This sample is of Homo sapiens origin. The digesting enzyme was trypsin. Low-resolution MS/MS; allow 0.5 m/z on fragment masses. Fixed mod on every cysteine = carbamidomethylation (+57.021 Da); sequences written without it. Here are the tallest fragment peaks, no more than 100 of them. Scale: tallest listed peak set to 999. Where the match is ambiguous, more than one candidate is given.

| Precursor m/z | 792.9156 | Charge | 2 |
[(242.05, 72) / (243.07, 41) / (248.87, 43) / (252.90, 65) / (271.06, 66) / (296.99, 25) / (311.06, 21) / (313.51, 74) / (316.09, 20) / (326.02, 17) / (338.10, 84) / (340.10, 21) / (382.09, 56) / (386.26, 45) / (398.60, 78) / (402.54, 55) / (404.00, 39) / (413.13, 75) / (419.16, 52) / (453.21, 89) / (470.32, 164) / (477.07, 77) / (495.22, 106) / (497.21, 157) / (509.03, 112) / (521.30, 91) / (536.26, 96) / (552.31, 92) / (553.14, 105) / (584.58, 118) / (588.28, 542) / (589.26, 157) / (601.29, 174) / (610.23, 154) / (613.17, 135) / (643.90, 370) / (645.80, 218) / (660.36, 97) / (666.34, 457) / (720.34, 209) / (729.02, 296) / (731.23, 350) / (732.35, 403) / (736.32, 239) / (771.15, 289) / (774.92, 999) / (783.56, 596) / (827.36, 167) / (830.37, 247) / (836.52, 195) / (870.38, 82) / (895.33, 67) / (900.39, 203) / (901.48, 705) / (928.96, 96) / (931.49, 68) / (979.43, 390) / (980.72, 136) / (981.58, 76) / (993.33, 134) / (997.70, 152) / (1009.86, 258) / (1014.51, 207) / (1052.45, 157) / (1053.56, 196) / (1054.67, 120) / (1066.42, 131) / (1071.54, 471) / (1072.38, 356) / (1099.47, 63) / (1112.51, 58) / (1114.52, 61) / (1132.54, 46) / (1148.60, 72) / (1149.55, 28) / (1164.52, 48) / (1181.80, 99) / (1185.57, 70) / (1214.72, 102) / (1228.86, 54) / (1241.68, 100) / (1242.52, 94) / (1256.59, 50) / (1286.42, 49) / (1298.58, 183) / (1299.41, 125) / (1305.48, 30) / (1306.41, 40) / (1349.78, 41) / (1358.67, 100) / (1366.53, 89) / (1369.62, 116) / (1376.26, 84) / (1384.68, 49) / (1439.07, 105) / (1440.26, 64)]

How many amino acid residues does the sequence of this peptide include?
It has 18 residues.

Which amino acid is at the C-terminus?
K = lysine.

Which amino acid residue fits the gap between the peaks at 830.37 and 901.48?
Observed difference: 71.11. Matching residue: alanine (A). Residue mass: 71.04.

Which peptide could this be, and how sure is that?
1. GAGTGGLGLAVE(+14.02)GPSEAK (confidence 0.90)

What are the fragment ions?
y9 = 901.48, p-H2O^2 = 783.56, y6 = 588.28, y11 = 1071.54, b9-H2O = 666.34, b12-H2O = 979.43, y11 isotope = 1072.38, y7 = 731.23, y16^2 = 729.02, y8 = 830.37, y10 = 1014.51, y11-H2O = 1053.56, b11-H2O = 836.52, y14 = 1298.58, y6 isotope = 589.26, y14 isotope = 1299.41, y11-H2O isotope = 1054.67, b8-H2O = 553.14, y13 = 1241.68, y11^2 = 536.26, y13 isotope = 1242.52, b16-H2O = 1349.78, a5 = 316.09, b5-H2O = 326.02